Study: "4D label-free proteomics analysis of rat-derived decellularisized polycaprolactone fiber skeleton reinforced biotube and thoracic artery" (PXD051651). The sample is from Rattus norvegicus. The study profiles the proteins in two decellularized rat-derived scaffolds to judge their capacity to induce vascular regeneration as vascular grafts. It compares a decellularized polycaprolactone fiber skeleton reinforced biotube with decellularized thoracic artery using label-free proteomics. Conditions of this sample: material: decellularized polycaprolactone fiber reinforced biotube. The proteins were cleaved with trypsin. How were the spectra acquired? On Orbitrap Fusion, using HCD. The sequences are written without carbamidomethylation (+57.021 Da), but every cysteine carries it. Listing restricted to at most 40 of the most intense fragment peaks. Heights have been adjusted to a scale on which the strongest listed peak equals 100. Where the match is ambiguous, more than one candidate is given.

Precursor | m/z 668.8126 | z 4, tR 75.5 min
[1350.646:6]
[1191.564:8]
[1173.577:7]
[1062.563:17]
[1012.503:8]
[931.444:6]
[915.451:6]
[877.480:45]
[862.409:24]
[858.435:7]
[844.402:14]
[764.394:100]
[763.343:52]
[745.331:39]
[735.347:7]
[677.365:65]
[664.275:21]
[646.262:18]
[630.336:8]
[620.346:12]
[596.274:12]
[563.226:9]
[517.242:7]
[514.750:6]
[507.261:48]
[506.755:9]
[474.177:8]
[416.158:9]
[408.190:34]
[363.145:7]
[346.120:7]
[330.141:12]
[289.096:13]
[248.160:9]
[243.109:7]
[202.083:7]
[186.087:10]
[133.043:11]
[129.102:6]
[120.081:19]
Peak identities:
248.160	y2
408.190	y3
507.261	y4
620.346	y5
677.365	y6
764.394	y7
877.480	y8
1062.563	y10
1350.646	y12
416.158	b4
563.226	b5
664.275	b6
763.343	b7
862.409	b8
129.102	y1-H2O
1173.577	y11-NH3
646.262	b6-H2O
745.331	b7-H2O
844.402	b8-H2O
931.444	b9-H2O
735.347	a7
186.087	QG internal
202.083	SN internal
243.109	NQ internal
289.096	CQ internal
330.141	SNQ internal
346.120	CQG internal
474.177	CQGQ internal
120.081	F immonium
133.043	C(cam) immonium
Call: TGPCFTVVSNQMCQGQLSGIVCTK
Certainty: high
Other candidates: n/a
Theoretical neutral mass: 2671.2226 Da; Matched intensity: 89%; Bonds covered: 14 of 23; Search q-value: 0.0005; Protein: Fibrillin-1 (Fbn1, A6HPX0); Observed mass: 2671.221 Da